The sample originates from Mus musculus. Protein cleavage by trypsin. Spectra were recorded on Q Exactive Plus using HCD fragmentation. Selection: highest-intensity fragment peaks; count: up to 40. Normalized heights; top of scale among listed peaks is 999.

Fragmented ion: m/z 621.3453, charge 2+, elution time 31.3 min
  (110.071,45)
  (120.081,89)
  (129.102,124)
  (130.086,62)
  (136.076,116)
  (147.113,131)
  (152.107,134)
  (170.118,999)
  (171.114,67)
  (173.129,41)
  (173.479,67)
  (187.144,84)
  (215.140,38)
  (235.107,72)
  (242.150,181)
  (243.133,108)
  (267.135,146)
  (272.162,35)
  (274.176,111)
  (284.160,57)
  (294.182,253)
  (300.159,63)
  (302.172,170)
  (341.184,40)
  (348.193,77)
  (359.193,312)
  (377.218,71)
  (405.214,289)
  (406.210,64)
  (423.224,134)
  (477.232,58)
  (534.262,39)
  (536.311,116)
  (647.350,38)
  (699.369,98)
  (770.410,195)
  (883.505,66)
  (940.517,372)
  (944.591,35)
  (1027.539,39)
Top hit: SK[hydroxyisobutyryl]GIAYIEFK
Probability correct: 90%
Next best: none found
Modified residues: hydroxyisobutyrylation on K2
Error: +4.6 ppm
Share of listed intensity explained: 63%
Bonds covered: 8 of 9
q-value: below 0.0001
Protein match: Nucleolin (Ncl, P09405)
Location: 430-439
Order taken from the database: S1-K2
Peak identities: Imm-F 120.081; y1-H2O 129.102; y1-NH3 130.086; Imm-Y 136.076; y1 147.113; internal-GI 171.114; internal-IE-CO 215.140; internal-AY 235.107; internal-GIA 242.150; internal-IE 243.133; b5++ 272.162; a2 274.176; b2-H2O 284.160; y2 294.182; b2 302.172; b3-H2O 341.184; internal-IAY 348.193; b3 359.193; y3-H2O 405.214; y3 423.224; internal-AYIE 477.232; y4 536.311; y5 699.369; y6 770.410; y8 940.517